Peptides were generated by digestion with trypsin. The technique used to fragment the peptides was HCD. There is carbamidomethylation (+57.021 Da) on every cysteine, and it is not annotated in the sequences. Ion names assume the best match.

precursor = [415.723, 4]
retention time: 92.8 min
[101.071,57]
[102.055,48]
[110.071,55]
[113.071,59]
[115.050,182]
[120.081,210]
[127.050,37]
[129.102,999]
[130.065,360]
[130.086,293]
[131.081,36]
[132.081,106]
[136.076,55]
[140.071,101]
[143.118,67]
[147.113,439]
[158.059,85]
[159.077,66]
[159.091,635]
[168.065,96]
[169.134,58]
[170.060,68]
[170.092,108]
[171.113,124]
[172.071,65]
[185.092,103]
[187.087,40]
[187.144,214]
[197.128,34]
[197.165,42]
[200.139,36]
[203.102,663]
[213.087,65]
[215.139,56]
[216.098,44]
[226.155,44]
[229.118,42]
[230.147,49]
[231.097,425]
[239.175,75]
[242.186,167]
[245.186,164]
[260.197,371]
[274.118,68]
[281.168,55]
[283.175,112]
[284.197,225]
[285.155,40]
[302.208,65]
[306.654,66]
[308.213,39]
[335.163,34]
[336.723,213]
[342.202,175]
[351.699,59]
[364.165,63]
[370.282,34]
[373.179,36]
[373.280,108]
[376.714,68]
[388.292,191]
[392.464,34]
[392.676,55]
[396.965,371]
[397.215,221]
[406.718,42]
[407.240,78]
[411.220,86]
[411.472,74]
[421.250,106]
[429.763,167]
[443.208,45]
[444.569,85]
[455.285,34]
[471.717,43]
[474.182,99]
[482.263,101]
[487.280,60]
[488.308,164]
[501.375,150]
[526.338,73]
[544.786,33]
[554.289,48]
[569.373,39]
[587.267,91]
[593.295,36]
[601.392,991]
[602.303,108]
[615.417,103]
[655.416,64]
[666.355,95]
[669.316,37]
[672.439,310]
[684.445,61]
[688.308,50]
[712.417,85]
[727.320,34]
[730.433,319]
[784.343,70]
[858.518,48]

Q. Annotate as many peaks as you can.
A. 147.113 y1+ +K; 260.197 y2+ +I; 388.292 y3+ +K; 501.375 y4+ +I; 615.417 y5+ +N; 308.213 y5++; 672.439 y6+ +G; 336.723 y6++; 858.518 y7+ +W; 429.763 y7++; 487.280 y8++ +D; 544.786 y9++ +D; 602.303 y10++ +D; 666.355 y11++ +K; 444.569 y11+++; 482.263 y12+++ +L; 115.050 b2+ +GG; 216.098 b3+ +T; 129.102 y1-H2O+; 130.086 y1-NH3+; 242.186 y2-H2O+; 370.282 y3-H2O+; 655.416 y6-NH3+; 421.250 y7-NH3++; 593.295 y10-H2O++; 554.289 b6-H2O+; 669.316 b7-H2O+; 335.163 b7-H2O++; 784.343 b8-H2O+; 392.676 b8-H2O++; 411.220 parent-H2O++++; 285.155 int GNI; 474.182 int KDDD; 159.091 immonium W; 411.472 parent-H2O++++ isotope

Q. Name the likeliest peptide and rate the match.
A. GGTLKDDDWGNIKIK
ID confidence: secure

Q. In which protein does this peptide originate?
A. Ubiquitin carboxyl-terminal hydrolase 14 (USP14, P54578), residues 50 to 64.

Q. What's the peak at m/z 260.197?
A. The ion at m/z 260.197 is y2+, corresponding to the last 2 residues (IK), charge 1+.